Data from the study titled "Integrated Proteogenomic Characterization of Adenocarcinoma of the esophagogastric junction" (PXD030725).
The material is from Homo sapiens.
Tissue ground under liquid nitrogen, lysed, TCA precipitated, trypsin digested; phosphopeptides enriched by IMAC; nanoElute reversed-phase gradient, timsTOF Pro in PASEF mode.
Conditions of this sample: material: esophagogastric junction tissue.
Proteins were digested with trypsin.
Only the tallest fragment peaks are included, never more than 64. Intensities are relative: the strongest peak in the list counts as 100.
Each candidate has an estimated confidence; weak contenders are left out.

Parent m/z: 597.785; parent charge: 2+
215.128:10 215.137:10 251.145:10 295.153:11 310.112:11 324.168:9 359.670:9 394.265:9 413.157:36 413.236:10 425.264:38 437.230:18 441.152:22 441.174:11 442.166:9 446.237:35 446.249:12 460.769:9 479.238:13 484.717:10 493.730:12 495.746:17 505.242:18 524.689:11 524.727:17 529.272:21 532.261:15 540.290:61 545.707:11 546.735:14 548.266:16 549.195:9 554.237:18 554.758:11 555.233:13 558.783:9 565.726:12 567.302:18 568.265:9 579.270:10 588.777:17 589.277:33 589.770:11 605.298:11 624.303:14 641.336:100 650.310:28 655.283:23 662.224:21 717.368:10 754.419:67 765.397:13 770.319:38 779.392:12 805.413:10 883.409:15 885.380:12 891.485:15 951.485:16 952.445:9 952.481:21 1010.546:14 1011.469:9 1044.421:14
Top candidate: MGDHLTN[Deamidated]LHR [0.99]
Modified residues: deamidation on N7
Calculated monoisotopic mass: 1193.5611 Da
Bonds covered: 7 of 9
Protein match: Ferritin light chain (FTL, P02792)
Position in protein: 145-154
Protein's organism: Homo sapiens
Residues whose order the peaks leave open: G2-D3, H9-R10
What each peak is: 425.264 [y3 +LHR], 540.290 [y4 +N[Deamidated]], 641.336 [y5 +T], 754.419 [y6 +L], 891.485 [y7 +H], 446.249 [y7++], 532.261 [y9++ +GD], 441.152 [b4], 554.237 [b5 +L], 655.283 [b6 +T], 770.319 [b7 +N[Deamidated]], 883.409 [b8 +L], 295.153 [y2-NH3], 624.303 [y5-NH3], 437.230 [y7-H2O++], 588.777 [precursor-H2O++], 589.277 [precursor-NH3++], 215.137 [internal LT], 310.112 [internal GDH]